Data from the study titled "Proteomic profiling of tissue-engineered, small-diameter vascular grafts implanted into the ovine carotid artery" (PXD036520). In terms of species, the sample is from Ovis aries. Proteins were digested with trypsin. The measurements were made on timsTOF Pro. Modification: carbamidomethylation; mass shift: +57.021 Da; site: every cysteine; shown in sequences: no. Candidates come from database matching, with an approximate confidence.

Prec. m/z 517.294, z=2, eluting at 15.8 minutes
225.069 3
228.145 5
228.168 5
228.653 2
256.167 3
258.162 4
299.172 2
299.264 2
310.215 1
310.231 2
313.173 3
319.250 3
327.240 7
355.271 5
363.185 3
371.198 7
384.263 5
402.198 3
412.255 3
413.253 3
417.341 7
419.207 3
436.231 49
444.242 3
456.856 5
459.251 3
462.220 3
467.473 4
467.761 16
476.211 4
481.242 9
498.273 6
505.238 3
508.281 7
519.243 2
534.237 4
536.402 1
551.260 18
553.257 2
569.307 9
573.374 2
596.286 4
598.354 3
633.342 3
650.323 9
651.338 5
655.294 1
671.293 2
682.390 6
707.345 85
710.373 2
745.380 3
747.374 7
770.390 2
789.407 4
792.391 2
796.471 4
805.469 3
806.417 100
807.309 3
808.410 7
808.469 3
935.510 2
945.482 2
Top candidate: VKVGVN(deam)GFGR
Assignment confidence: 99%
PTMs: deamidation on N6
Monoisotopic mass: 1032.5716 Da
Cleavages seen: 6 of 9
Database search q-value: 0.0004
Precursor neutral mass: 1032.573 Da
Interpreted peaks: y4 436.231, y5 551.260, y6 650.323, y7 707.345, y8 806.417, y9(2+) 467.761, b2 228.168, b3 327.240, b4 384.263, b6 598.354, y4-NH3 419.207, y5-NH3 534.237, y9-NH3(2+) 459.251, b3-NH3 310.215, parent-H2O(2+) 508.281, int. VGV 256.167